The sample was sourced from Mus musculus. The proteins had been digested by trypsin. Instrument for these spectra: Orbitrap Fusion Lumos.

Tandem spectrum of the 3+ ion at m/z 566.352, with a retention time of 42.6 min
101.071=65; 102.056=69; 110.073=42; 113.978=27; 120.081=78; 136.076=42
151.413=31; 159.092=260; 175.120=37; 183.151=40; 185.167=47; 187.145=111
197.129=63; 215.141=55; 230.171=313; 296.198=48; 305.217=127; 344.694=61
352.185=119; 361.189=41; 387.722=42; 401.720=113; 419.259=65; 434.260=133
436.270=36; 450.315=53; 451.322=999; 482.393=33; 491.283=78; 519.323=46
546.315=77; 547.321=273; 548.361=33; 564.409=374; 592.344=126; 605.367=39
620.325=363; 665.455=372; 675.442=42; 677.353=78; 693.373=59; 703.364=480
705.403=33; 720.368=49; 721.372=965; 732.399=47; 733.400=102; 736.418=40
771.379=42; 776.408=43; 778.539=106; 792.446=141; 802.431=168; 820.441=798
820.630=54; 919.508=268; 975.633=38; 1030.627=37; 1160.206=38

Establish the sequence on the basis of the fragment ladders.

Precursor at m/z 566.352 and 3+, hence neutral mass 1696.034 Da.

From a start of water plus a proton (19.018), the y ions read from the C-terminal end:
y1 451.322: +432.304 = K(+304.21)
y2 564.409: +113.087 = L/I
y3 665.455: +101.046 = T
y4 778.539: +113.084 = L/I
Between the last y ion and the whole peptide (MH+): 918.50 = a gap that this step does not resolve

Start at 1.007 (a proton) and follow the b series from the N-terminus:
b1 434.260: +433.253 = E with the terminal +304.21
b2 491.283: +57.023 = G
b3 620.325: +129.042 = E
b4 721.372: +101.047 = T
b5 820.441: +99.069 = V
b6 919.508: +99.067 = V

The peptide in the match is [+304.2071]-EGETVVLTLK[+304.2071], at 1696.027 Da by calculation. The ladders do not distinguish L from I.

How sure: secure, 99%
What each peak is:
102.056: imm E
187.145: LT-CO internal
197.129: LT-H2O internal
215.141: LT internal
305.217: cleaved tag
434.260: b1
451.322: y1
491.283: b2
564.409: y2
620.325: b3
665.455: y3
693.373: a4
703.364: b4-H2O
721.372: b4
778.539: y4
792.446: a5
802.431: b5-H2O
820.441: b5
919.508: b6